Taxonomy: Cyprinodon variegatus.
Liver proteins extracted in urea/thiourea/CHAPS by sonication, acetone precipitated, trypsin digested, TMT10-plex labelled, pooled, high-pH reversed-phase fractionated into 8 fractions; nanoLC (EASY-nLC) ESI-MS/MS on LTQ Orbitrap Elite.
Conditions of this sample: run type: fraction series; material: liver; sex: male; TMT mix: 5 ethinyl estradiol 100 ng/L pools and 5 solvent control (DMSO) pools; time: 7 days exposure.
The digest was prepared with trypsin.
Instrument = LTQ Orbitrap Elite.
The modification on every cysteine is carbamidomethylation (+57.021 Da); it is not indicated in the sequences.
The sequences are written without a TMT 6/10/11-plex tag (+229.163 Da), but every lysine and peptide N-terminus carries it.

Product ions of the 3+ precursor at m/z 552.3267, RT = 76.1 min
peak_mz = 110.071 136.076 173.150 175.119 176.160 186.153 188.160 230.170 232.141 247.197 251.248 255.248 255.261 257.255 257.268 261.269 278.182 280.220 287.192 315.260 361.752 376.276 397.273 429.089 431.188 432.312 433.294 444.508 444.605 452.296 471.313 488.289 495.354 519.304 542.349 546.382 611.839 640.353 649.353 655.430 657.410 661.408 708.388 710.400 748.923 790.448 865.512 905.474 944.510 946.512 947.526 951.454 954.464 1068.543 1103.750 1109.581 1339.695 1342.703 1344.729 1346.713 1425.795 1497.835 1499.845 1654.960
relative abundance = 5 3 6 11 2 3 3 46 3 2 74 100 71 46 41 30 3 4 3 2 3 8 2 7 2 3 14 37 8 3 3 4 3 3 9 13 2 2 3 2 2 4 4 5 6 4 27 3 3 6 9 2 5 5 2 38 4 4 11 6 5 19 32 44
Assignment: KYDEDLGK, probability 90%
Molecular formula: C66[13C]12H126N13[15N]3O22
Calculated monoisotopic mass: 1653.9546 Da
Mass error: +2.2 ppm
Bonds covered: 7 of 7
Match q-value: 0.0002
Protein match: Spermatogenesis associated serine rich 2 (A0A3Q2CS62)
Peaks accounted for: Imm-Y (136.076); whole tag (230.170); y1 (376.276); y2 (433.294); y3 (546.382); b6²⁺ (611.839); b7²⁺ (640.353); y4 (661.408); y5 (790.448); b3 (865.512); y6 (905.474); y7 (1068.543); b5 (1109.581); parent (1654.960)